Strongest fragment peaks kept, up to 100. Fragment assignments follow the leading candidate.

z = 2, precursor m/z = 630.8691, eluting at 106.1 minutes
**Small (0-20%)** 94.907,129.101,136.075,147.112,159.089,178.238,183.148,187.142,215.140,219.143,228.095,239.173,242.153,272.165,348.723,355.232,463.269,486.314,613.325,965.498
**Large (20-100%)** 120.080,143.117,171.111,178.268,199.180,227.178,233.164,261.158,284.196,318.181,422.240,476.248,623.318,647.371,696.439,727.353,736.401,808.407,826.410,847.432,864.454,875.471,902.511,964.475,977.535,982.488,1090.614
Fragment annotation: immonium F = 120.080; y(1)-18 = 129.101; a(2) = 143.117; y(1) = 147.112; b(2) = 171.111; y(2) = 261.158; b(3) = 284.196; internal LFG = 318.181; internal LLQ = 355.232; y(5) = 476.248; y(6) = 623.318; y(7) = 736.401; y(8)-17 = 847.432; y(8) = 864.454; y(9) = 977.535; y(10) = 1090.614
Candidate: GILLQLFGGTNK, firm
Monoisotopic mass: 1259.7238 Da
Error: -0.1 ppm
Intensity explained: 51%
Bond coverage: 8 of 11
Measured neutral mass: 1259.724 Da

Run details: Yeast (Saccharomyces cerevisiae) strains expressing HA-tagged Tom40 or a Tom40-18 variant were compared with a pdr5-deletion strain carrying the empty p426-ADH vector, four replicates each. The design likely probes proteins associated with the mitochondrial outer membrane translocase Tom40. Cleavage enzyme: trypsin. The data were collected using HCD fragmentation.